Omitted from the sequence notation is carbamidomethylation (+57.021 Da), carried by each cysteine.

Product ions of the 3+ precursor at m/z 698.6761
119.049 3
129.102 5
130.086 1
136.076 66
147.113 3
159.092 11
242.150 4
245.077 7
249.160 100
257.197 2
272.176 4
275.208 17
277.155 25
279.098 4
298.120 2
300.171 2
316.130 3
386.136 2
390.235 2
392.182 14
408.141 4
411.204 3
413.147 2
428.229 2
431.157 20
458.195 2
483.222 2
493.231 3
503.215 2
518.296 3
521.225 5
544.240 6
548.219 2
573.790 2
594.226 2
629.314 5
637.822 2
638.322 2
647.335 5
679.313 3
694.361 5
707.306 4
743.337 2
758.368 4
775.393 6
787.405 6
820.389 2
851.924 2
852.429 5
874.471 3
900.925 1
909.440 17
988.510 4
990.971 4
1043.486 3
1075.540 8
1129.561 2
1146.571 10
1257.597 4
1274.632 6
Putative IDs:
- LYDEWIQASNVQEQDKK: 0.99
PTMs: none
Elemental formula: C92H140N24O32
Calculated mass: 2093.0065 Da
Intensity explained: 93%
Bond coverage: 16 of 16
Protein match: Rho GTPase-activating protein 44 (ARHGAP44, Q17R89)
Organism: Homo sapiens
Stretches of unproven order: none
Matched peaks: {"129.102": "y1-18", "130.086": "y1-17", "136.076": "imm(Y)", "147.113": "y1", "159.092": "imm(W)", "242.150": "IQ internal", "245.077": "DE internal", "249.160": "a2", "257.197": "y2-18", "272.176": "WI-28 internal", "275.208": "y2", "277.155": "b2", "279.098": "YD internal", "298.120": "EW-18 internal", "300.171": "WI internal", "316.130": "EW internal", "390.235": "y3", "392.182": "b3", "408.141": "YDE internal", "413.147": "DEW-18 internal", "428.229": "WIQ internal", "431.157": "DEW internal", "493.231": "a4", "503.215": "b4-18", "518.296": "y4", "521.225": "b4", "544.240": "DEWI internal", "573.790": "y10^2+", "637.822": "y11^2+", "638.322": "y11^2+ M+1", "647.335": "y5", "679.313": "a5", "694.361": "y12^2+", "707.306": "b5", "758.368": "y6-17", "775.393": "y6", "787.405": "y13^2+", "820.389": "b6", "851.924": "y14^2+", "874.471": "y7", "900.925": "y15-17^2+", "909.440": "y15^2+", "988.510": "y8", "990.971": "y16^2+", "1075.540": "y9", "1129.561": "y10-17", "1146.571": "y10", "1257.597": "y11-17", "1274.632": "y11"}

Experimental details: Derived from Homo sapiens. Acquired with HCD fragmentation.